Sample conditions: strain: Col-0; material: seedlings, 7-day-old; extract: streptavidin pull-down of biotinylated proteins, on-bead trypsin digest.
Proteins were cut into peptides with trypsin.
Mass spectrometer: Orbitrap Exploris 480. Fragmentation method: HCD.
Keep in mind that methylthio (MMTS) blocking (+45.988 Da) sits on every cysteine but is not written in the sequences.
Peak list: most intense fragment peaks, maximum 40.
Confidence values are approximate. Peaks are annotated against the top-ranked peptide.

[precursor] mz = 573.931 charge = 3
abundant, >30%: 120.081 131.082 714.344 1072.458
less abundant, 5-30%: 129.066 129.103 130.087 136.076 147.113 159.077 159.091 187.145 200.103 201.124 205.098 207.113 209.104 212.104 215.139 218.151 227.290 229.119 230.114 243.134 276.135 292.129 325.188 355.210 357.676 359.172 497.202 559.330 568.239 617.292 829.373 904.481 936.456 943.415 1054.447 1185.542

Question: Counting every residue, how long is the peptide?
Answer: A total of 16 residues.

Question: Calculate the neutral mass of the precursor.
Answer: 1718.771 Da, which is the difference m/z − 1.00728 multiplied by 3.

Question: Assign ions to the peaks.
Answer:
147.113,y(1)
218.151,y(2)
355.210,y(3)
617.292,y(5)
714.344,y(6)
357.676,y(6)²⁺
829.373,y(7)
943.415,y(8)
1072.458,y(9)
1185.542,y(10)
159.077,b(2)
129.103,y(1)-H2O
130.087,y(1)-NH3
201.124,y(2)-NH3
1054.447,y(9)-H2O
131.082,a(2)
129.066,int(GA)
187.145,int(TI-CO)
205.098,int(FG)
209.104,int(HA)
212.104,int(GAT-H2O)
215.139,int(TI)
230.114,int(GAT)
243.134,int(IE)
276.135,int(FGA)
292.129,int(SFG)
497.202,int(PCIH)
568.239,int(PCIHA)
120.081,imm(F)

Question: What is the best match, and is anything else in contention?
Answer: ASFGATIENDPCIHAK
Estimated probability: 99%

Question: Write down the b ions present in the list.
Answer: b2.

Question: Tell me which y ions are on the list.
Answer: y1, y2, y3, y5, y6, y7, y8, y9 and y10.